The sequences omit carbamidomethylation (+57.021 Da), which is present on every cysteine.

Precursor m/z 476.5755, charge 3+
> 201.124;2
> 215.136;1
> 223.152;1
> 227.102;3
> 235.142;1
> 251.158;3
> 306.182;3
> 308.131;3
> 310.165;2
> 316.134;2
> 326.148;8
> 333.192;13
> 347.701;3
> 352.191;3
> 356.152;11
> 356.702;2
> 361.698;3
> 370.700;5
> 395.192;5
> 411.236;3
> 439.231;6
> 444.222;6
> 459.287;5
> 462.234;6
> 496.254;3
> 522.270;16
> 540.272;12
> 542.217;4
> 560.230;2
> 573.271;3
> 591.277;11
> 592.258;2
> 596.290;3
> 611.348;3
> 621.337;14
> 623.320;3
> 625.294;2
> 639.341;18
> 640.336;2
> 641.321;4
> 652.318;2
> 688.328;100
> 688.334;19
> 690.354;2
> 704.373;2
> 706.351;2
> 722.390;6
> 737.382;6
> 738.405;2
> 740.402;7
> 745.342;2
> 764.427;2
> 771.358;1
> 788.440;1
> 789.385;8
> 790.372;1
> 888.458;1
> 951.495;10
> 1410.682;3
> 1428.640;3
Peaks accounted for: 333.19 -> y2 +WK, 462.23 -> y3 +E, 591.28 -> y4 +E, 688.33 -> y5 +P, 789.39 -> y6 +T, 395.19 -> y6 2+, 888.46 -> y7 +V, 326.15 -> b3 +STH, 439.23 -> b4 +L, 540.27 -> b5 +T, 639.34 -> b6 +V, 740.40 -> b7 +T, 370.70 -> b7 2+, 641.32 -> b11 2+, 444.22 -> y3-H2O, 573.27 -> y4-H2O, 771.36 -> y6-H2O, 308.13 -> b3-H2O, 522.27 -> b5-H2O, 621.34 -> b6-H2O, 722.39 -> b7-H2O, 361.70 -> b7-H2O 2+, 411.24 -> a4, 611.35 -> a6, 201.12 -> internal-TV, 227.10 -> internal-PE
Suggested sequence: STHLTVTPEEWK
How sure: 99%
Modifications: none
Molecular formula: C64H98N16O21
Calculated mass: 1426.7092 Da
Matched intensity: 70%
Measured neutral mass: 1426.705 Da
Stretches of unproven order: S1-H3

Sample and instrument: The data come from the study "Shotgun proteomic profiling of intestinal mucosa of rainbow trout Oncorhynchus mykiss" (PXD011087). Species of origin: Oncorhynchus mykiss. The sample: material: posterior intestinal mucosa; treatment: Yersinia ruckeri biotype 2 (A7959-11) bath exposure; time: 3 days post exposure; extract: FASP tryptic digest. Protease for the digest: trypsin. Source instrument: TripleTOF 5600.